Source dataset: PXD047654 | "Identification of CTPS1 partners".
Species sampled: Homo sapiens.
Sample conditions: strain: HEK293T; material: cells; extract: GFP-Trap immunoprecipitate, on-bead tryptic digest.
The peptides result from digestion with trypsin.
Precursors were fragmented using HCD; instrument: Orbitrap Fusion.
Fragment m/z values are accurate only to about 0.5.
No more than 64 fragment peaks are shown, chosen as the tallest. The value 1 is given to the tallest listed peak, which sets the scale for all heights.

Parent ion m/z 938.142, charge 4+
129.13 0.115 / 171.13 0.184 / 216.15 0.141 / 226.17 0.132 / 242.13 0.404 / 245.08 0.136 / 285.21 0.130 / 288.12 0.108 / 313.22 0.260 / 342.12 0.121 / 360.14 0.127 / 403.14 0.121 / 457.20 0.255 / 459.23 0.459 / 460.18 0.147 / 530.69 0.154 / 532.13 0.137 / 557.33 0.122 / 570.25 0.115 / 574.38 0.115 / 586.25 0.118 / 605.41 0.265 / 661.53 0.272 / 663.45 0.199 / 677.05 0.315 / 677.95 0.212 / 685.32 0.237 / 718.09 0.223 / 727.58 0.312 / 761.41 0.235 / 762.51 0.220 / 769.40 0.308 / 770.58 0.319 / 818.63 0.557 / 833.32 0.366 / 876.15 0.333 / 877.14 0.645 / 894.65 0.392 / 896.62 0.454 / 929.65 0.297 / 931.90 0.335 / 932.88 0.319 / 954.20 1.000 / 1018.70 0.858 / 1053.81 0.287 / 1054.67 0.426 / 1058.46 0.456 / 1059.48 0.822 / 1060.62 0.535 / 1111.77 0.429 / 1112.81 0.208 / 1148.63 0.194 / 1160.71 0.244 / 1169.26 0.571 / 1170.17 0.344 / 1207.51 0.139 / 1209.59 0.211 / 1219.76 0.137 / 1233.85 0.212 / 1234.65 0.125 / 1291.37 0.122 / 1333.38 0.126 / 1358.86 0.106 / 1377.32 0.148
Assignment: VAAAPDEDLDGDDEDDAEDENNIDNRTNFDGPSAK
Est. probability: 0.99
PTMs: none; Theoretical neutral mass: 3748.5368 Da; Share of listed intensity explained: 38%; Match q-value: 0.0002; Species: Homo sapiens; Observed mass: 3748.539 Da
Fragment assignments: 129.13 is y1-18, 171.13 is b2, 242.13 is b3, 285.21 is a4, 288.12 is y3-17 or y6^2, 313.22 is b4, 459.23 is y5, 460.18 is y5 M+1, 557.33 is y6-17, 574.38 is y6, 661.53 is y12^2, 718.09 is y13^2, 769.40 is b8, 896.62 is y16^2, 954.20 is y17^2, 1018.70 is y18^2, 1053.81 is y19^2, 1111.77 is y20^2, 1169.26 is y21^2, 1233.85 is y22^2, 1291.37 is y23^2, 1377.32 is y25^2